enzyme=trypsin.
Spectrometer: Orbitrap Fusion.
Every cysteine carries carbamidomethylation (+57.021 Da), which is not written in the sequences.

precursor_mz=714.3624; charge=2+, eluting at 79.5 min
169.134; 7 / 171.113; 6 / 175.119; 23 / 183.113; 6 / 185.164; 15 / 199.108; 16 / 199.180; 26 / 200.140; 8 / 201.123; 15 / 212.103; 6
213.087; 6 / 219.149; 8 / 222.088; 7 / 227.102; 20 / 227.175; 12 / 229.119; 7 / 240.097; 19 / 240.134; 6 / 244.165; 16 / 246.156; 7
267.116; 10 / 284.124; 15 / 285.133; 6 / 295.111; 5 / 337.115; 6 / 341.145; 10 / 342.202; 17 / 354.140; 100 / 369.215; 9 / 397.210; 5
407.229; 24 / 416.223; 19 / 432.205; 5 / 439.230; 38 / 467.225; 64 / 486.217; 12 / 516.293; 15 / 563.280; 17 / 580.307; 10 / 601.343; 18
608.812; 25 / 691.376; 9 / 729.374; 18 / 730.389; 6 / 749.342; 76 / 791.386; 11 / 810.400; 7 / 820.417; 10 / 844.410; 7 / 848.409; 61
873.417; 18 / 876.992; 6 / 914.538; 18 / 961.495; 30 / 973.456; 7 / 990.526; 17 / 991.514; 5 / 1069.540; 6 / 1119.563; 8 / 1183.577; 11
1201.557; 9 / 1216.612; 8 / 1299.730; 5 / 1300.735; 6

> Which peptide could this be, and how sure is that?
[Gln->pyro-Glu]-QQNLLVGESTAER - 99%

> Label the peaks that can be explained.
- 175.119: y1
- 563.280: y5
- 749.342: y7
- 848.409: y8
- 961.495: y9
- 240.097: b2
- 354.140: b3
- 467.225: b4
- 580.307: b5
- 222.088: b2-H2O
- 337.115: b3-NH3
- 212.103: a2
- 439.230: a4
Probable co-eluting peptide: LLDIEDPTTADPK (2+), giving b2 227.175, y2 244.165, b3 342.202, y7 729.374, b10 1069.540, y11 1201.557